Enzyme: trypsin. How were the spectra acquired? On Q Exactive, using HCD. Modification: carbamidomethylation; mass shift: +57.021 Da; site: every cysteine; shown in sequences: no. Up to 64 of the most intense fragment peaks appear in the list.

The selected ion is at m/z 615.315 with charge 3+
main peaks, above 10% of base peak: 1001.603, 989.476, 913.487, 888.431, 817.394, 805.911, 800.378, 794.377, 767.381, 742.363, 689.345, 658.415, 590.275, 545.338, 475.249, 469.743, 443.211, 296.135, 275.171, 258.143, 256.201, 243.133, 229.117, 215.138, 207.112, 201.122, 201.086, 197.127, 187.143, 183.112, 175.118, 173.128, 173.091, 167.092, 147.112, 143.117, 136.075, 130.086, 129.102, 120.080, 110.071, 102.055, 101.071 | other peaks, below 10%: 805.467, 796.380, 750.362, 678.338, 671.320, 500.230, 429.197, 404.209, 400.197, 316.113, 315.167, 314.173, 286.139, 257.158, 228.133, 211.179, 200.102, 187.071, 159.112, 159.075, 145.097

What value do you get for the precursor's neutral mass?
It is 1842.923 Da, since (m/z − 1.00728) × 3 gives that value.

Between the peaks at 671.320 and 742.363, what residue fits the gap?
The peaks are 71.043 apart, matching alanine (A) with residue mass 71.037.

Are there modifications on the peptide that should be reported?
No.

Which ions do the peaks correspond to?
{"y1 +K": 147.11, "y2 +Q": 275.17, "y3 +E": 404.21, "y4 +A": 475.25, "y5 +D": 590.28, "y6 +V": 689.35, "y7 +Q": 817.39, "y8 +A": 888.43, "y9 +T": 989.48, "b2 +LE": 243.13, "b3 +A": 314.17, "b4 +E": 443.21, "b6 +ID": 671.32, "b7 +A": 742.36, "y1-H2O": 129.10, "y1-NH3": 130.09, "y2-H2O": 257.16, "y2-NH3": 258.14, "y7-NH3": 800.38, "y7-H2O(2+)": 400.20, "a2": 215.14, "int VDA": 286.14, "int DAE": 316.11, "int AEID": 429.20, "imm(Q)": 101.07, "imm(E)": 102.06}

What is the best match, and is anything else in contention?
LEAEIDALTAQVDAEQK - 0.99

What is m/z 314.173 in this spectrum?
m/z 314.173: b3, the first 3 residues (LEA), charge 1+.